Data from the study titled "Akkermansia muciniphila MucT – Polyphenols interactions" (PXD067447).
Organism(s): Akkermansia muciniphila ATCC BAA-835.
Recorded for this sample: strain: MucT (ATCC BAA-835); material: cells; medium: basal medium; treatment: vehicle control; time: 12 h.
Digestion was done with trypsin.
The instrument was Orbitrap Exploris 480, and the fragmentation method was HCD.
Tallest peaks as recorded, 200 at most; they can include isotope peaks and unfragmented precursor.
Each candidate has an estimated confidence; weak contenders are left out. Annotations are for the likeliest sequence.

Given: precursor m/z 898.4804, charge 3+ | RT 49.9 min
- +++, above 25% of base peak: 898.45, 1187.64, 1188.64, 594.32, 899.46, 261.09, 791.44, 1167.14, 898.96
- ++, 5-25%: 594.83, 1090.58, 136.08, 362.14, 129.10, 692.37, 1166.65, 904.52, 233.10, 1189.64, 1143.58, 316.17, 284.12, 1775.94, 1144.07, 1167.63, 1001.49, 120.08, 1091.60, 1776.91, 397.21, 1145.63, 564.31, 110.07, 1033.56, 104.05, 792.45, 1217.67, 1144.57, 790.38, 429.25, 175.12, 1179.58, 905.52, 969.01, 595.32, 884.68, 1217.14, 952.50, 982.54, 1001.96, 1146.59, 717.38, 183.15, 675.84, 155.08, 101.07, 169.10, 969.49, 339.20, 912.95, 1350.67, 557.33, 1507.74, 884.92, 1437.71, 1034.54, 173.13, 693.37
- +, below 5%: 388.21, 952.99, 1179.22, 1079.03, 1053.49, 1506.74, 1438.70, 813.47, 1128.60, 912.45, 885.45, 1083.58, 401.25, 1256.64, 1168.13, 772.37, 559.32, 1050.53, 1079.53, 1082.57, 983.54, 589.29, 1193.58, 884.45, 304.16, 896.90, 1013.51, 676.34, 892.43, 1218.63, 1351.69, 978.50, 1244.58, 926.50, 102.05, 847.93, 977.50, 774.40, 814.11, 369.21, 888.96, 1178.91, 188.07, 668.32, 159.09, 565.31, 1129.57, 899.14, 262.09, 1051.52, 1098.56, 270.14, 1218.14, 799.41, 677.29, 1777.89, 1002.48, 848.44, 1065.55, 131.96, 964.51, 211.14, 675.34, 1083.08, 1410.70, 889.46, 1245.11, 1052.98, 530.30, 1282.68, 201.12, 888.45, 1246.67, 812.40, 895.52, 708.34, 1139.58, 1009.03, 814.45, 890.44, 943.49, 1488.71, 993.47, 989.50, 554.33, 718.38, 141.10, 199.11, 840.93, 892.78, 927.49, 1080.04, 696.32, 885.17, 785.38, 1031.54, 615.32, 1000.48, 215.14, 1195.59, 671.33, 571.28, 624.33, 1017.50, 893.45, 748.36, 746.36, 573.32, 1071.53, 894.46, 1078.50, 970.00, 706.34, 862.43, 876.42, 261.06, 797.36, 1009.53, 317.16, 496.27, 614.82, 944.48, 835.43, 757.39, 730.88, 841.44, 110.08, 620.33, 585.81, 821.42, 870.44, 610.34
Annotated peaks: 175.12 y(1), 304.16 y(2), 564.31 y(4), 692.37 y(5), 791.44 y(6), 904.52 y(7), 1033.56 y(8), 1090.58 y(9), 1187.64 y(10), 594.32 y(10)++, 675.84 y(11)++, 1437.71 y(12), 1775.94 y(15), 952.50 y(16)++, 1166.65 y(20)++, 1217.14 y(21)++, 261.09 b(2), 362.14 b(3), 677.29 b(6), 790.38 b(7), 1128.60 b(10), 1506.74 b(13), 1065.55 b(19)++, 675.34 y(5)-NH3, 585.81 y(10)-NH3++, 774.40 y(13)-H2O++, 772.37 b(7)-H2O, 620.33 b(11)-NH3++, 943.49 b(17)-NH3++, 233.10 a(2), 892.78 precursor-NH3+++, 141.10 int. PA-CO, 155.08 int. PG, 169.10 int. PA, 183.15 int. PI-CO, 199.11 int. TP, 211.14 int. PI, 270.14 int. TPA, 284.12 int. PGE, 316.17 int. PAF, 397.21 int. PGEI, 624.33 int. PGEIVQ, 101.07 immonium Q, 102.05 immonium E, 104.05 immonium M, 120.08 immonium F, 136.08 immonium Y, 594.83 y(10)++ isotope, 676.34 y(11)++ isotope, 792.45 y(6) isotope, 905.52 y(7) isotope, 1167.14 y(20)++ isotope, 1167.63 y(20)++ 2nd isotope, 1168.13 y(20)++ 3rd isotope, 1188.64 y(10) isotope, 1189.64 y(10) 2nd isotope, 1438.70 y(12) isotope, 1507.74 b(13) isotope
Putative IDs:
- METPAFLKPIQSYPGEIVQFIER	fairly high, 90%
PTMs: none
Molecular formula: C125H193N29O35S
Mass error: +9.6 ppm
Intensity explained: 48%
Bonds covered: 17 of 22
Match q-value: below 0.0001
Protein's organism: Akkermansia muciniphila
Neutral mass: 2692.419 Da
Order taken from the database: M1-E2, P4-F6, P9-I10, F20-I21